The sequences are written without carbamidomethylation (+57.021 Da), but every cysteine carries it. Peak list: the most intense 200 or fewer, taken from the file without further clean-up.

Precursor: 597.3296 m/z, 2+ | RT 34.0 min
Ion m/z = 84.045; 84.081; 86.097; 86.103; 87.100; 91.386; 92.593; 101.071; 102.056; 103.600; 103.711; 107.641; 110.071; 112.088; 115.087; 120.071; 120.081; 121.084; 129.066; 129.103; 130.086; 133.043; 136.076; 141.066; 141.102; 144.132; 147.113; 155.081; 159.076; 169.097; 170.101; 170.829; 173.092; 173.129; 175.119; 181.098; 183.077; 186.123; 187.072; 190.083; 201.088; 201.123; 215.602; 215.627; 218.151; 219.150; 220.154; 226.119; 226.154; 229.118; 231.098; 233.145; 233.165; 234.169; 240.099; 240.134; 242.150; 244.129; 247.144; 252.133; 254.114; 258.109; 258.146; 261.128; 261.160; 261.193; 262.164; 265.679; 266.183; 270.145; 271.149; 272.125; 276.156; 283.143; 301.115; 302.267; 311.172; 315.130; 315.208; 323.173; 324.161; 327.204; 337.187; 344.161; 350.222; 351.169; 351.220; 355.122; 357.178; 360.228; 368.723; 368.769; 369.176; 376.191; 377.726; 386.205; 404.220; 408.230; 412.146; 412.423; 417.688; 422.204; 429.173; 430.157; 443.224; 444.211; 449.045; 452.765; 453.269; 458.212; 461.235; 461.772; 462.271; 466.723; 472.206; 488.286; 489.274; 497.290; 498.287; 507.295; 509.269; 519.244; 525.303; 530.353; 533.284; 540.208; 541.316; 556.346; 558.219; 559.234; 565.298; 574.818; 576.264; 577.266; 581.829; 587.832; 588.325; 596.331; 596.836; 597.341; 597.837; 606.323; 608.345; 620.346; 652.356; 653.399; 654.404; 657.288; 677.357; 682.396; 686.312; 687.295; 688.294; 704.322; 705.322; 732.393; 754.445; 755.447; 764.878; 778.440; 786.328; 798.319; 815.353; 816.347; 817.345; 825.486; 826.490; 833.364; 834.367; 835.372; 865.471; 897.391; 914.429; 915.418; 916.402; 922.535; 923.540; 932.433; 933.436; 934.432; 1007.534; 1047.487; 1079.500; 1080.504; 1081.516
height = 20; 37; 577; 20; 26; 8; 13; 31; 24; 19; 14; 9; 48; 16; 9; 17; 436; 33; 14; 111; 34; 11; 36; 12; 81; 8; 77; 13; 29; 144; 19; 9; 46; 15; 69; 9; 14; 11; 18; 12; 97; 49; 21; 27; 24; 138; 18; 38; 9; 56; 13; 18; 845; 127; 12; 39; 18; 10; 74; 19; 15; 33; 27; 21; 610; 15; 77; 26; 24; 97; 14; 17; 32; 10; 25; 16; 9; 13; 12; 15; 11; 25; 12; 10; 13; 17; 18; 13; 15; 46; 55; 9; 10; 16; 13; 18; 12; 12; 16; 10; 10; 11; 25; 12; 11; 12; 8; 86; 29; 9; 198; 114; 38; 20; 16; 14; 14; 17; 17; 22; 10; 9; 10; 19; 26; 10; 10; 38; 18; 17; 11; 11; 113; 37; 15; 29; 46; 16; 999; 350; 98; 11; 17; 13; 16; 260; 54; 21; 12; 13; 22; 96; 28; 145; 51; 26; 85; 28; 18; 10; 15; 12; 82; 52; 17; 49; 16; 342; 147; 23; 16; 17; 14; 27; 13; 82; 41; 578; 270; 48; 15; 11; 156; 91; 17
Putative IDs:
#1 EAAPATPPAAAVK: 0.98
Modified residues: none | Chemical formula: C53H88N14O17 | Explained intensity: 15% | Bond coverage: 7 of 12 | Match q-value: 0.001 | Source protein: Uncharacterized protein (Esi_0283_0013, D8LK88) | Location: 716-728 | Protein's organism: Ectocarpus siliculosus | Measured neutral mass: 1192.645 Da
Matched peaks: 653.399 [y7]; 461.772 [y10++]; 129.103 [y1-H2O]; 201.088 [b2]; 452.765 [y10-H2O++]; 754.445 [y8]; 922.535 [y10]; 147.113 [y1]; 368.723 [y8-H2O++]; 654.404 [y7 M+1]; 825.486 [y9]; 173.092 [a2]; 588.325 [parent-H2O++]; 923.540 [y10 M+1]; 462.271 [y10++ M+1]; 556.346 [y6]; 84.081 [K-NH3 immonium]; 130.086 [y1-NH3]; 453.269 [y10-H2O++ M+1]; 755.447 [y8 M+1]; 327.204 [y7++]; 102.056 [a1]; 84.045 [E-H2O immonium]; 272.125 [b3]; 351.169 [b4-H2O]; 497.290 [y11++]; 826.490 [y9 M+1]; 254.114 [b3-H2O]; 488.286 [y11-H2O++]; 183.077 [b2-H2O]; 377.726 [y8++]; 422.204 [b5-H2O]; 244.129 [a3]; 369.176 [b4]
Looks chimeric with: IFVEQDGQEK [z=2] - 261.160 [b2]; 276.156 [y2]; 360.228 [b3]; 461.235 [y4]; 489.274 [b4]; 576.264 [y5]; 704.322 [y6]; 833.364 [y7]; 932.433 [y8]; 1079.500 [y9]

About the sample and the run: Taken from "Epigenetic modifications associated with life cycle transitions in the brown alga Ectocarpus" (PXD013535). Taxonomy: Ectocarpus siliculosus. Sample details: strain: Ec32; material: histones from isolated nuclei; extract: acid-extracted histones, SDS-PAGE gel band, protease digest. Proteins were digested with trypsin. Spectra from Q Exactive HF-X, fragmentation method HCD.